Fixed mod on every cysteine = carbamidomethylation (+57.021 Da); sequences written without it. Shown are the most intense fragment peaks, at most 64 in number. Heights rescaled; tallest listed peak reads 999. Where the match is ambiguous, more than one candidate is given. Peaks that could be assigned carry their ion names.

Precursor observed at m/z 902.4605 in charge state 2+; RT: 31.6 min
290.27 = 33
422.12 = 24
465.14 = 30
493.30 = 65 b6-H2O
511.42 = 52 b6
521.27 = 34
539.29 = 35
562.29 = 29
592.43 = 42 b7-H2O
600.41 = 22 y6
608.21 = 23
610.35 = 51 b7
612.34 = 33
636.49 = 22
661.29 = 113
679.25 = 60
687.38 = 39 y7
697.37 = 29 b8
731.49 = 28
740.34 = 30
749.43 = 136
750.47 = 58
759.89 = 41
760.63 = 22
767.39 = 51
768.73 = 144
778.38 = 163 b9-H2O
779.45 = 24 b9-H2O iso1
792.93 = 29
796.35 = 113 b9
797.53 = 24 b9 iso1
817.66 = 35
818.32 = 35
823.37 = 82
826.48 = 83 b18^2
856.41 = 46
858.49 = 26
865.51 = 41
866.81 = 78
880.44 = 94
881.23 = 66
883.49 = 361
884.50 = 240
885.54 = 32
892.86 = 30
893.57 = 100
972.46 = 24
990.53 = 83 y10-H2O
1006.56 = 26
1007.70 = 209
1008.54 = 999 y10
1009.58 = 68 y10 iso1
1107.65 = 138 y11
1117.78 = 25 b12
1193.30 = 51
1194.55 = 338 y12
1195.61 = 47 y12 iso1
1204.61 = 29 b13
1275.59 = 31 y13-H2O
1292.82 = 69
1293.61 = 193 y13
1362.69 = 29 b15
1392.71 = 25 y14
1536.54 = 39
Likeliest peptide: APVGSVVSVPSHSSASSDK(+6) [99%]
Molecular formula: C69[13C]6H124N22O29; Monoisotopic mass: 1802.9106 Da; Share of listed intensity explained: 50%; Bond coverage: 9 of 18; Protein: Arf-GAP domain and FG repeat-containing protein 1 (Agfg1, Q8K2K6); Position in protein: 355-373; Taxon: Mus musculus; Precursor neutral mass: 1802.906 Da; Stretches of unproven order: A1-S5, P10-H12, S14-A15, S16-D18

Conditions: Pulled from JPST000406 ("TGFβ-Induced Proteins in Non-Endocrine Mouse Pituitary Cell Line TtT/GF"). The sample was sourced from Mus musculus. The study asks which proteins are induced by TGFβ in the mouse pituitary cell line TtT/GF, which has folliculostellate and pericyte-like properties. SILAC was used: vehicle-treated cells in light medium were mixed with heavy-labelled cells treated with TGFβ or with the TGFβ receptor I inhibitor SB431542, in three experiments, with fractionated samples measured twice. Sample conditions: strain: TtT/GF; material: cultured cells; silac mix: vehicle (light) and TGFβ (heavy); fraction: fraction 16. Proteins were digested with trypsin. Acquired on LTQ Orbitrap. Low-resolution MS/MS; allow 0.5 m/z on fragment masses.